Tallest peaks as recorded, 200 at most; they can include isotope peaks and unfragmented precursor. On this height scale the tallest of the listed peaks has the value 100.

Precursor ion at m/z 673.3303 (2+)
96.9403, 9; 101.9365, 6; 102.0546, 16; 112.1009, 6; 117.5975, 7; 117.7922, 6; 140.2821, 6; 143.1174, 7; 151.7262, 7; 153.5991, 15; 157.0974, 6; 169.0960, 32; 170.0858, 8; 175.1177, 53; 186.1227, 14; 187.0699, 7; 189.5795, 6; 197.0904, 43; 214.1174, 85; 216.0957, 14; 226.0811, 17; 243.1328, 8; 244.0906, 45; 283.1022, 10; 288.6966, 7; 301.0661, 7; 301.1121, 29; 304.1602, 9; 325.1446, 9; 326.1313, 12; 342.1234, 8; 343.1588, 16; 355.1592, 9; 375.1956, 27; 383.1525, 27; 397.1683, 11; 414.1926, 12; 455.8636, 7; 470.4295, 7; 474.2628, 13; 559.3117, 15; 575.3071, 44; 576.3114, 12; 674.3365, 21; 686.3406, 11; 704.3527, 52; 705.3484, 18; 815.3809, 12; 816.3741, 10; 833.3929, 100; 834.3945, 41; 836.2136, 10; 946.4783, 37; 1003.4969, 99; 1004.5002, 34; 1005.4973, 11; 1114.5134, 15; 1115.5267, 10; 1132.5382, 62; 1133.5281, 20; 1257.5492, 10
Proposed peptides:
1) VNEGLEETVAER (prob. 0.99)
Modified residues: none | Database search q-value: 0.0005 | Species: Nitrospira moscoviensis | Measured neutral mass: 1344.646 Da | Order taken from the database: V1-N2
Explained peaks: 102.0546 [immonium E], 175.1177 [y1], 186.1227 [a2], 187.0699 [internal EG], 197.0904 [b2-NH3], 214.1174 [b2], 216.0957 [internal NE-CO], 226.0811 [internal NE-H2O], 243.1328 [internal LE], 244.0906 [internal NE], 283.1022 [internal NEG-H2O], 301.1121 [internal NEG], 304.1602 [y2], 325.1446 [b3-H2O], 326.1313 [b3-NH3], 343.1588 [b3], 375.1956 [y3], 383.1525 [b4-NH3], 414.1926 [internal NEGL], 474.2628 [y4], 575.3071 [y5], 576.3114 [y5 M+1], 686.3406 [y6-H2O], 704.3527 [y6], 815.3809 [y7-H2O], 816.3741 [y7-NH3], 833.3929 [y7], 834.3945 [y7 M+1], 946.4783 [y8], 1003.4969 [y9], 1004.5002 [y9 M+1], 1005.4973 [y9 M+2], 1132.5382 [y10]

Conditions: This sample is of Nitrospira moscoviensis origin. Recorded for this sample: run type: fraction series; strain: M-1; genome: NZ_CP011801.1; material: cells; medium: NOB mineral salts medium with nitrite; setting: membrane bioreactor, steady state; extract: soluble protein fraction, high pH reversed-phase fractionated; fraction: high pH fraction 1. Proteolytic enzyme: trypsin. Note that the instrument was Q Exactive.